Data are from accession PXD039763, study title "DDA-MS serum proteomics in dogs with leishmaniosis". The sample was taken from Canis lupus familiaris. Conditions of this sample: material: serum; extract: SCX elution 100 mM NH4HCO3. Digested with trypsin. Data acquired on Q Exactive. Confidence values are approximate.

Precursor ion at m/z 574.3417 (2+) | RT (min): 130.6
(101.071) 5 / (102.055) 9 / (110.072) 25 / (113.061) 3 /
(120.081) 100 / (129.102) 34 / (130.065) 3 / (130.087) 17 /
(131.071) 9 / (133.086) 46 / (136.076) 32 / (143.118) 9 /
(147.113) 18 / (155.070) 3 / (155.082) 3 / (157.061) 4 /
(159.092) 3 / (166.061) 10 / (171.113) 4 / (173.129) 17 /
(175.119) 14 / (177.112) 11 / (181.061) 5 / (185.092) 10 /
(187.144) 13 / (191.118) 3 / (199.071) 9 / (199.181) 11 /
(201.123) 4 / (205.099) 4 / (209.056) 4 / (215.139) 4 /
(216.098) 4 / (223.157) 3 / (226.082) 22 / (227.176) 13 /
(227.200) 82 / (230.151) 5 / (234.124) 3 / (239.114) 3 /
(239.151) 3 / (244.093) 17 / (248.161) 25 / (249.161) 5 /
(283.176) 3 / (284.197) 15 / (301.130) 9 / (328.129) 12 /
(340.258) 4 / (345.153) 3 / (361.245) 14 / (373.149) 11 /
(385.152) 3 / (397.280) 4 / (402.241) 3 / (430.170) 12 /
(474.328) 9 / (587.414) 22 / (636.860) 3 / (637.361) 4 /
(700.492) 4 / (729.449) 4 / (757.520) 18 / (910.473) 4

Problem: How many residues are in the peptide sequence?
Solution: Peptide length = 10 residues.

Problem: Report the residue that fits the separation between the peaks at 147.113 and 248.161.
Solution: Spacing 101.048 -> threonine (T), residue mass 101.048.

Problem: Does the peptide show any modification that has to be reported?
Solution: No modifications to list.

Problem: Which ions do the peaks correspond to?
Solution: y1 +K at 147.11 | y2 +T at 248.16 | y3 +L at 361.25 | y4 +L at 474.33 | y5 +L at 587.41 | y6 +I at 700.49 | y7 +G at 757.52 | b2 +EN at 244.09 | y1-H2O at 129.10 | y1-NH3 at 130.09 | y2-H2O at 230.15 | b2-H2O at 226.08 | b3-H2O at 373.15 | b4-H2O at 430.17 | a1 at 102.06 | a2 at 216.10 | internal GIL at 284.20 | internal ILL at 340.26 | internal GILL at 397.28 | imm. F at 120.08

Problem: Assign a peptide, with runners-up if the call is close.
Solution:
#1 ENFGILLLTK (prob. 0.99)

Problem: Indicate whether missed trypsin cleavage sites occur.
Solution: Missed cleavages: none.

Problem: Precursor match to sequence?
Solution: The theoretical m/z is 574.3397, which gives an error of +3.5 ppm.

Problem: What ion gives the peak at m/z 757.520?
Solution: m/z 757.520 is identified as y7, representing the last 7 residues (GILLLTK), charge 1+.

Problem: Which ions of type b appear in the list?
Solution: b2.